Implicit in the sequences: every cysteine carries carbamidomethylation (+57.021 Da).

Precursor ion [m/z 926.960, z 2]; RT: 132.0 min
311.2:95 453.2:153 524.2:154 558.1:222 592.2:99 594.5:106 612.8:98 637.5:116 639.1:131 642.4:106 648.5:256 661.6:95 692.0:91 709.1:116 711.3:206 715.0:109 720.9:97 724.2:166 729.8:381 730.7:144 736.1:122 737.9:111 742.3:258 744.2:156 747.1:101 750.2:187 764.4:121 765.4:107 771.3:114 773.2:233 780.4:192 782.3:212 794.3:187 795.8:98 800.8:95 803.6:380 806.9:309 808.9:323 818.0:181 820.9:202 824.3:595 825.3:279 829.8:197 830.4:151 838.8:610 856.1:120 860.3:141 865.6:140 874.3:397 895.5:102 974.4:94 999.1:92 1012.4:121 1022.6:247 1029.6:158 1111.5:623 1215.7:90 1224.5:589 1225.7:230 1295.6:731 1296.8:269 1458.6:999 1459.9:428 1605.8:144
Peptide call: DERYFISTVLAYFAAS
Confidence in the match: confident, 99%
Close rivals: none close
Mods: none; Elemental formula: C87H125N19O26; Backbone bonds with an ion: 10 of 15; Protein's organism: Schizosaccharomyces pombe
Identified fragments: 558.1 (y5) | 612.8 (b10^2+) | 648.5 (b11^2+) | 711.3 (b5) | 729.8 (b12^2+) | 742.3 (y7) | 803.6 (b13^2+) | 824.3 (b6) | 825.3 (b6 isotope) | 838.8 (b14^2+) | 874.3 (b15^2+) | 1012.4 (b8) | 1111.5 (b9) | 1224.5 (b10) | 1295.6 (b11) | 1458.6 (b12) | 1605.8 (b13)

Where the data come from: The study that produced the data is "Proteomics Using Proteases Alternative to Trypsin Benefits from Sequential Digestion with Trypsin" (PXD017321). Sample origin: Schizosaccharomyces pombe OY26. Cells lysed in RIPA with protease inhibitors, short in-gel run on 4-12% Bis-Tris gel, reduction/alkylation, in-gel digestion (AspN or GluC, 16 h), C18 StageTip desalting; nanoLC C18 110 min gradient, Orbitrap Elite, top-20 CID in ion trap. The sample: strain: oy26; material: whole cell lysate; extract: in-gel digest with AspN. Digestion was done with Asp-N. For these measurements the instrument was LTQ Orbitrap Elite and fragmentation was done by CID. The fragment scans are low resolution (about ±0.5 m/z).